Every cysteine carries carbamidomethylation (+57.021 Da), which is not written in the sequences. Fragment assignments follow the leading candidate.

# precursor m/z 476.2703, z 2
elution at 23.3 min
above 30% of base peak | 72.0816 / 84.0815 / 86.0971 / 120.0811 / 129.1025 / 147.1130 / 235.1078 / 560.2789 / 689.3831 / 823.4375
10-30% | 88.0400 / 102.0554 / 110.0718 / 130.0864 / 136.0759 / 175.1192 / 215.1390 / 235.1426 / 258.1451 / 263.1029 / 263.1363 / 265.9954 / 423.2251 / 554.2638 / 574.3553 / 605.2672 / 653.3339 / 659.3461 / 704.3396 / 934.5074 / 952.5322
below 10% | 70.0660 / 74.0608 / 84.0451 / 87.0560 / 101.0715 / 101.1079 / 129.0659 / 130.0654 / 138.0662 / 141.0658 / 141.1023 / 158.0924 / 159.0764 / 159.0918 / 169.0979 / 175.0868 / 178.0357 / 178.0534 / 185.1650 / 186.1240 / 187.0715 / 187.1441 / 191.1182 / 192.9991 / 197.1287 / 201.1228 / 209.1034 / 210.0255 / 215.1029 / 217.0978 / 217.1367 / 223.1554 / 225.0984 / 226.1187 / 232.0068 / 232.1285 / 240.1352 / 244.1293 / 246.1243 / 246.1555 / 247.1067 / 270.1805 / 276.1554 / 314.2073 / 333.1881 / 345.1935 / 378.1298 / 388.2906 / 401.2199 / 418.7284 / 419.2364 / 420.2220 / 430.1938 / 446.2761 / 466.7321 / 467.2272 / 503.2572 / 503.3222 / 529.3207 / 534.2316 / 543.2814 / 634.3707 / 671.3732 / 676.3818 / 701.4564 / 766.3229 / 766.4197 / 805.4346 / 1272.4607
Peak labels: 72.0816 imm. V, 84.0451 imm. E-H2O, 84.0815 imm. K-NH3, 86.0971 imm. L/I, 101.1079 a1, 102.0554 imm. E, 120.0811 imm. F, 129.1025 y1-H2O, 130.0864 y1-NH3, 147.1130 y1, 169.0979 b2-NH3, 186.1240 b2, 258.1451 y2-H2O, 270.1805 int. GIV, 276.1554 y2, 401.2199 int. GIVM, 423.2251 y3, 529.3207 b5, 554.2638 y4, 653.3339 y5, 676.3818 b6, 766.4197 y6, 805.4346 b7, 823.4375 y7
Sequence: KGIVMFEK 0.99
Modifications: none | Chemical formula: C44H74N10O11S | Monoisotopic mass: 950.5259 Da | Share of listed intensity explained: 42% | Bonds covered: 7 of 7 | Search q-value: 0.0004 | Precursor neutral mass: 950.526 Da | Residues the ladder does not order: none

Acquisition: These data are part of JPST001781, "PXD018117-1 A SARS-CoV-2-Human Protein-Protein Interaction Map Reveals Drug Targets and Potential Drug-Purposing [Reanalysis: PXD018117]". The sample was digested using trypsin. The peptides were measured on Q Exactive Plus.